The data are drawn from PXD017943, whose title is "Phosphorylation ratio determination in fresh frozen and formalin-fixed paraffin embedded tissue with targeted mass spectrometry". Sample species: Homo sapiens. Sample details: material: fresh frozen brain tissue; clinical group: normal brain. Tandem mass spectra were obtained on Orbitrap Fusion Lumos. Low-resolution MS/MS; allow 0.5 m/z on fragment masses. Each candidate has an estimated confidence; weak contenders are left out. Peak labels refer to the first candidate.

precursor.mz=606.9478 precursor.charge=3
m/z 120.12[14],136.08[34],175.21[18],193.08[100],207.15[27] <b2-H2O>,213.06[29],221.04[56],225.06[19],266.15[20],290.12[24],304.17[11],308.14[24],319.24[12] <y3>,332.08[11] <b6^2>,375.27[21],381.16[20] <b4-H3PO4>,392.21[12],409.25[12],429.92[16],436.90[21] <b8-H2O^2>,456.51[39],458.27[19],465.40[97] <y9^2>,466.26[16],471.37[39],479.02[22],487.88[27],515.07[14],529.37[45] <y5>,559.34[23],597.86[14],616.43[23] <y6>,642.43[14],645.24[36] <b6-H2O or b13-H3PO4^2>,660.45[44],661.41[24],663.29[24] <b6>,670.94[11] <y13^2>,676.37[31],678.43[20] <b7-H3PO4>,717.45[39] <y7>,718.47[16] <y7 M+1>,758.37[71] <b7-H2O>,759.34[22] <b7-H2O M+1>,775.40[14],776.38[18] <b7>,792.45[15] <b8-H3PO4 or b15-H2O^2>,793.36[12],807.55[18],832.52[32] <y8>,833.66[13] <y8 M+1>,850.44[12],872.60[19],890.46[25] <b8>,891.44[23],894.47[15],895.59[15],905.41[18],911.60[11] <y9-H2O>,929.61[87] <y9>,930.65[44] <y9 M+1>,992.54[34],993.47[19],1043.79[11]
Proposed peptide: SHSS[Phospho]PSLNPDTSPITAK
Confidence: low
Other candidates: SHS[Phospho]SPSLNPDTSPITAK (very low); S[Phospho]HSSPSLNPDTSPITAK (very low)
The site of the modification is ambiguous.
From protein: PH and SEC7 domain-containing protein 3 (PSD3, Q9NYI0); Location: 1009-1025